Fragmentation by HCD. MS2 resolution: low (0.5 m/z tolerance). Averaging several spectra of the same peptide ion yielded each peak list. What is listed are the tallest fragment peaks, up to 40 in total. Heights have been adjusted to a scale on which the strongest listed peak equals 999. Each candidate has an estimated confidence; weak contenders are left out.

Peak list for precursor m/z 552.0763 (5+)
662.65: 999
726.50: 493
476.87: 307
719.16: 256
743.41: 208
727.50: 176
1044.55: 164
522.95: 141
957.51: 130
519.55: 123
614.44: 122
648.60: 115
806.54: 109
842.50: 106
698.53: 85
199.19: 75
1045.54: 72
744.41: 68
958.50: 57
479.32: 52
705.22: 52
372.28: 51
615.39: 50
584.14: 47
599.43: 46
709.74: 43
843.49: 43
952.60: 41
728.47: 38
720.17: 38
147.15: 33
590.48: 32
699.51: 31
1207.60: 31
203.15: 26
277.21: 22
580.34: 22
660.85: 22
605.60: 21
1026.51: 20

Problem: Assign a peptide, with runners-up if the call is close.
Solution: RLTAFHPEIEELIYSDVENSEHK (99%)

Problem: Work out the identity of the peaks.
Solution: y1 at 147.15; y6²⁺ at 372.28; b8²⁺ at 476.87; y9²⁺ at 522.95; y5 at 614.44; y5 13C at 615.39; y11²⁺ at 660.85; b11²⁺ at 662.65; a6 at 698.53; b12²⁺ at 719.16; b6 at 726.50; b6 13C at 727.50; y6 at 743.41; y6 13C at 744.41; b7-NH3 at 806.54; y7 at 842.50; y7 13C at 843.49; b8 at 952.60; y8 at 957.51; y9-H2O at 1026.51; y9 at 1044.55; y9 13C at 1045.54; y10 at 1207.60

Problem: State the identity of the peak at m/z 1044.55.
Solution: What appears at m/z 1044.55 is y9, namely the last 9 residues (SDVENSEHK), charge 1+.

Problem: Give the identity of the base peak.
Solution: Peak at m/z 662.65, assigned b11²⁺: the first 11 residues (RLTAFHPEIEE), charge 2+.

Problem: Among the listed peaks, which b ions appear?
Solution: b6, b8, b11 and b12.